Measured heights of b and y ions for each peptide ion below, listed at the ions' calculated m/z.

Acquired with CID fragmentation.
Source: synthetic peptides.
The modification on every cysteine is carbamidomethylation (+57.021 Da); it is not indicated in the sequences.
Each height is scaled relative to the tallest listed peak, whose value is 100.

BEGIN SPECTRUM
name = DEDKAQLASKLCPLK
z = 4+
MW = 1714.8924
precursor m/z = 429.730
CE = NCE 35
m/z;int;label
147.113;1;y1
245.077;7;b2
259.144;1;y4(2+)
260.197;1;y2
280.122;1;b5(2+)
282.502;1;y7(3+)
306.181;1;y8(3+)
315.686;1;y5(2+)
343.876;3;y9(3+)
344.151;3;b6(2+)
357.250;1;y3
360.104;1;b3
379.733;1;y6(2+)
386.562;2;y10(3+)
400.547;9;b11(3+)
400.693;9;b7(2+)
410.241;9;y11(3+)
423.249;10;y7(2+)
436.211;1;b8(2+)
452.939;5;y12(3+)
458.768;12;y8(2+)
479.727;1;b9(2+)
486.242;2;b13(3+)
488.199;1;b4
491.282;100;y13(3+)
515.310;14;y9(2+)
517.280;2;y4
523.936;2;b14(3+)
534.296;2;y14(3+)
559.236;1;b5
579.339;1;y10(2+)
600.317;1;b11(2+)
614.858;1;y11(2+)
630.364;1;y5
678.905;1;y12(2+)
680.332;1;b12(2+)
687.294;1;b6
736.419;1;y13(2+)
758.459;1;y6
785.401;1;b14(2+)
800.378;1;b7
845.491;1;y7
871.416;1;b8
958.448;1;b9
1029.613;1;y9
END SPECTRUM

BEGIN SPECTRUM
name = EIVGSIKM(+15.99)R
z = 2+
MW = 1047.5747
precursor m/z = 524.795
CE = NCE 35
m/z;int;label
175.119;4;y1
243.134;18;b2
282.170;1;y4(2+)
322.154;15;y2
325.686;3;y5(2+)
342.202;3;b3
354.197;21;y6(2+)
364.221;1;b7(2+)
399.224;1;b4
403.731;100;y7(2+)
450.249;19;y3
460.273;17;y8(2+)
486.256;1;b5
563.333;12;y4
599.340;1;b6
650.365;11;y5
707.387;53;y6
727.435;1;b7
806.455;34;y7
874.470;2;b8
919.539;1;y8
END SPECTRUM

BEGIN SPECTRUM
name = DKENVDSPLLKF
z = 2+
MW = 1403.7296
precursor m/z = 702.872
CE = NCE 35
m/z;int;label
244.129;5;b2
294.181;26;y2
351.159;1;b6(2+)
373.172;10;b3
407.265;10;y3
410.234;1;y7(2+)
443.201;2;b8(2+)
487.215;4;b4
499.743;2;b9(2+)
520.349;3;y4
556.285;4;b10(2+)
581.311;1;y10(2+)
586.283;21;b5
617.402;21;y5
620.333;6;b11(2+)
645.359;27;y11(2+)
704.434;3;y6
788.342;12;b7
819.461;44;y7
885.395;2;b8
918.529;15;y8
998.479;27;b9
1032.572;29;y9
1111.563;100;b10
1161.615;31;y10
1239.658;3;b11
1289.710;1;y11
END SPECTRUM

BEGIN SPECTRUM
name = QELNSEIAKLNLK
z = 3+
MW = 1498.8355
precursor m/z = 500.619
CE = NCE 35
m/z;int;label
147.113;2;y1
244.166;1;y4(2+)
258.108;3;b2
260.197;2;y2
308.213;7;y5(2+)
343.732;15;y6(2+)
371.193;1;b3
374.240;4;y3
400.274;45;y7(2+)
464.795;16;y8(2+)
485.235;1;b4
487.324;20;y4
507.267;1;b9(2+)
508.311;75;y9(2+)
563.809;1;b10(2+)
565.332;72;y10(2+)
572.267;1;b5
615.419;18;y5
621.874;100;y11(2+)
677.372;11;b12(2+)
686.396;40;y12(2+)
686.456;40;y6
701.310;1;b6
799.540;11;y7
814.394;1;b7
885.431;1;b8
928.583;1;y8
1013.526;1;b9
1015.615;1;y9
1129.658;1;y10
END SPECTRUM

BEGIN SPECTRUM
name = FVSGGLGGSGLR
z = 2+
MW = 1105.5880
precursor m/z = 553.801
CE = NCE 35
m/z;int;label
175.119;1;y1
247.144;25;b2
288.203;1;y2
330.195;1;y7(2+)
334.176;5;b3
345.224;4;y3
358.706;1;y8(2+)
387.217;1;y9(2+)
391.198;1;b4
430.733;18;y10(2+)
432.257;5;y4
448.219;4;b5
480.267;3;y11(2+)
489.278;13;y5
546.299;35;y6
561.303;4;b6
618.325;5;b7
659.383;7;y7
675.346;2;b8
716.405;9;y8
762.378;2;b9
773.426;14;y9
819.400;1;b10
860.458;100;y10
932.484;2;b11
959.527;1;y11
END SPECTRUM

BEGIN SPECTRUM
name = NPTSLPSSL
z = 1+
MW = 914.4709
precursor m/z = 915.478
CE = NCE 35
m/z;int;label
306.166;2;y3
313.151;8;b3
400.183;11;b4
403.219;100;y4
513.267;83;b5
516.303;41;y5
603.335;15;y6
610.320;7;b6
697.352;11;b7
704.383;13;y7
784.384;35;b8
801.435;50;y8
END SPECTRUM

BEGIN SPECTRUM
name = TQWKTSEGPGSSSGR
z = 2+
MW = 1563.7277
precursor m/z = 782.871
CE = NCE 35
m/z;int;label
230.114;6;b2
232.140;1;y2
319.172;2;y3
406.204;6;y4
416.193;17;b3
417.191;4;y9(2+)
460.707;1;y10(2+)
493.237;4;y5
508.246;1;b9(2+)
511.231;1;y11(2+)
544.288;6;b4
550.258;2;y6
575.278;1;y12(2+)
580.273;1;b11(2+)
623.789;1;b12(2+)
645.336;17;b5
647.311;28;y7
667.305;1;b13(2+)
668.318;76;y13(2+)
695.815;2;b14(2+)
704.332;82;y8
732.347;9;y14(2+)
732.367;9;b6
833.375;20;y9
861.410;22;b7
918.432;7;b8
920.407;51;y10
1015.484;1;b9
1021.454;100;y11
1072.506;2;b10
1149.549;26;y12
1159.538;2;b11
1246.570;1;b12
1333.602;1;b13
1335.629;18;y13
1390.623;2;b14
END SPECTRUM

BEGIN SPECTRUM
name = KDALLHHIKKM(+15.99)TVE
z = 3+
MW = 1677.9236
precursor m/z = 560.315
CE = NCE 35
m/z;int;label
244.129;2;b2
247.129;1;y2
271.171;1;b5(2+)
312.157;1;y5(2+)
315.166;1;b3
339.700;1;b6(2+)
348.177;1;y3
376.205;1;y6(2+)
408.230;7;b7(2+)
428.250;3;b4
432.747;3;y7(2+)
464.772;5;b8(2+)
495.212;2;y4
528.819;3;b9(2+)
541.334;2;b5
569.805;2;y9(2+)
592.867;2;b10(2+)
623.307;3;y5
626.348;7;y10(2+)
666.384;2;b11(2+)
678.393;11;b6
682.890;6;y11(2+)
716.908;1;b12(2+)
718.408;30;y12(2+)
751.402;8;y6
766.443;19;b13(2+)
775.922;100;y13(2+)
815.452;2;b7
864.486;5;y7
928.536;1;b8
1001.545;1;y8
1056.631;1;b9
1138.604;1;y9
1184.726;1;b10
1251.688;1;y10
1432.809;1;b12
END SPECTRUM

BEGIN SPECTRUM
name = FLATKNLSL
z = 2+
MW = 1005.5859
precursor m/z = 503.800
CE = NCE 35
m/z;int;label
219.134;7;y2
261.160;41;b2
332.197;10;b3
332.218;10;y3
338.195;1;b6(2+)
338.205;1;y6(2+)
373.724;2;y7(2+)
394.737;1;b7(2+)
430.266;3;y8(2+)
433.245;4;b4
438.253;8;b8(2+)
446.261;1;y4
561.340;1;b5
574.356;7;y5
675.382;18;b6
675.404;18;y6
746.441;100;y7
788.466;11;b7
859.525;2;y8
875.499;11;b8
END SPECTRUM

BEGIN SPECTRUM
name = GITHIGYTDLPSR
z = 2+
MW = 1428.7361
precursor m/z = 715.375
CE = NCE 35
m/z;int;label
262.151;3;y2
272.160;3;b3
290.166;2;b6(2+)
359.204;20;y3
409.219;14;b4
422.222;2;b8(2+)
426.217;4;y7(2+)
472.288;64;y4
511.269;5;y9(2+)
522.303;41;b5
536.277;3;b10(2+)
579.325;18;b6
579.799;18;y10(2+)
587.315;17;y5
628.320;7;b12(2+)
630.323;31;y11(2+)
688.362;15;y6
742.388;9;b7
843.436;3;b8
851.426;17;y7
908.447;100;y8
958.463;40;b9
1021.531;32;y9
1071.547;14;b10
1158.590;5;y10
1168.600;2;b11
1255.632;6;b12
1259.638;1;y11
END SPECTRUM

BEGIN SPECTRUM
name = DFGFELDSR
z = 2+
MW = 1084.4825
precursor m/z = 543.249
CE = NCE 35
m/z;int;label
175.119;4;y1
262.151;13;y2
263.103;30;b2
320.124;18;b3
377.178;19;y3
383.690;1;y6(2+)
412.201;3;y7(2+)
467.193;29;b4
485.735;6;y8(2+)
490.262;30;y4
596.235;19;b5
619.305;66;y5
709.319;13;b6
766.373;19;y6
823.394;100;y7
824.346;50;b7
911.378;1;b8
970.463;1;y8
END SPECTRUM

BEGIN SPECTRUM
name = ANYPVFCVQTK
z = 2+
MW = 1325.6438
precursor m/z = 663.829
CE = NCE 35
m/z;int;label
186.087;1;b2
248.160;3;y2
318.163;1;y5(2+)
349.151;18;b3
376.219;3;y3
441.231;1;y7(2+)
446.203;1;b4
475.287;4;y4
489.758;17;y8(2+)
545.272;6;b5
571.289;43;y9(2+)
628.311;4;y10(2+)
635.318;12;y5
692.340;6;b6
782.387;17;y6
852.371;2;b7
881.455;12;y7
951.439;3;b8
978.508;100;y8
1079.498;34;b9
1141.571;7;y9
1180.546;2;b10
END SPECTRUM